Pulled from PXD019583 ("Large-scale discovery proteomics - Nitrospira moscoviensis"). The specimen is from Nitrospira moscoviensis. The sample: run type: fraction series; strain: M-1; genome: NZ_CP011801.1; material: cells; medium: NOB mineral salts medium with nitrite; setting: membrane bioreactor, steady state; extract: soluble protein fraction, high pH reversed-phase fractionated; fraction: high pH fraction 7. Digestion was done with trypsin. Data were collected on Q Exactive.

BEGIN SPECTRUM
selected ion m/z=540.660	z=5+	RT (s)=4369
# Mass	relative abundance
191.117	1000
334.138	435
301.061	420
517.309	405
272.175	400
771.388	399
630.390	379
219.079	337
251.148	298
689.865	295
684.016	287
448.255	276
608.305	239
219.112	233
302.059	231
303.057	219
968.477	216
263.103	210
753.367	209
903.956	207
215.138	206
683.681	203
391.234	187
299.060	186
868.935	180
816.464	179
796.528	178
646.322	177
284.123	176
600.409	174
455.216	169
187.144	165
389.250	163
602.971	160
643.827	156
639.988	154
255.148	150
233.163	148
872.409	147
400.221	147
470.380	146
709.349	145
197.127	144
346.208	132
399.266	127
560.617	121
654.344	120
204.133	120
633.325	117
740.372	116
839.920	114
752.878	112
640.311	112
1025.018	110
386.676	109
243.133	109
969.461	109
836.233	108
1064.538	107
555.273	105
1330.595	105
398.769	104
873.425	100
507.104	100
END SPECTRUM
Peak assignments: 191.117 (a2) | 219.112 (b2) | 284.123 (int. PGE) | 334.138 (b3) | 391.234 (y3) | 448.255 (y4) | 602.971 (y17^3) | 654.344 (y12^2) | 683.681 (y19^3) | 684.016 (y19^3 13C) | 689.865 (y13^2) | 771.388 (y14^2) | 839.920 (y15^2) | 903.956 (y17^2) | 968.477 (y18^2) | 1025.018 (y19^2) | 1064.538 (y10)
Plausible peptides:
1. AFDMWLEAGHYASRPPGEVHGPFK (confident, 99%)
Formula: C125H175N33O33S; Calculated mass: 2698.2751 Da; Matched intensity: 35%; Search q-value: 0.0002; Taxon: Nitrospira moscoviensis; Precursor neutral mass: 2698.264 Da; Residues whose order the peaks leave open: A1-F2, M4-W5, A8-G9, S13-R14, P15-H20, P22-K24